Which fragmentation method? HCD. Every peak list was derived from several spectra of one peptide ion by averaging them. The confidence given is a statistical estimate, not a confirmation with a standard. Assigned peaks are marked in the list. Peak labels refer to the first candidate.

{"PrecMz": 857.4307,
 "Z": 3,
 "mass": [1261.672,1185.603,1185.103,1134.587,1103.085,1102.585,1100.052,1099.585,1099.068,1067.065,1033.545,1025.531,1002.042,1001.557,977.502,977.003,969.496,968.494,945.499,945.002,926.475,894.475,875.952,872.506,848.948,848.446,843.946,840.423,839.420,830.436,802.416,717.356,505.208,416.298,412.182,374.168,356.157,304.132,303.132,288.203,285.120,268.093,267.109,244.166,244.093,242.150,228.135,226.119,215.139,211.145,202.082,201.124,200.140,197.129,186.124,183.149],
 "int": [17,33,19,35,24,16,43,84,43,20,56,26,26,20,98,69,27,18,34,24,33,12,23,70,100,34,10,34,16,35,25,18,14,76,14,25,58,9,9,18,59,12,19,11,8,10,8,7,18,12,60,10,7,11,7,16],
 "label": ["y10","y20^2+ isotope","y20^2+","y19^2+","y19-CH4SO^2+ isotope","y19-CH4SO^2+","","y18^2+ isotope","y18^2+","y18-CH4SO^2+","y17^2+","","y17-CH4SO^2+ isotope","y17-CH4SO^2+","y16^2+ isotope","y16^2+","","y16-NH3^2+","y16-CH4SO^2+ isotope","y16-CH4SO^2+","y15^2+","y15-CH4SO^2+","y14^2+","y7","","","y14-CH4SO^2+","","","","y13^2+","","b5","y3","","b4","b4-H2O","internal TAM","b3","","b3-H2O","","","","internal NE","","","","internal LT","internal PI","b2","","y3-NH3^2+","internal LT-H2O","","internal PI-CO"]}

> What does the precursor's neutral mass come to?
Neutral mass: 2569.270 Da; formula: (m/z − 1.00728) × 3.

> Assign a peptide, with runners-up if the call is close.
NSTAMLTTFNEVNM(ox)KPIMDLRK, very high, 98%

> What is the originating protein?
Dihydrolipoyllysine-residue succinyltransferase component of 2-oxoglutarate dehydrogenase complex (sucB, P0AFG6), residues 197 to 218.

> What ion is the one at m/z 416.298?
mz=416.298; ion=y3; description=the last 3 residues (LRK), charge 1+

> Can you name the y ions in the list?
y3, y7, y10, y13, y14, y15, y16, y17, y18, y19 and y20.

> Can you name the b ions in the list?
b2, b3, b4 and b5.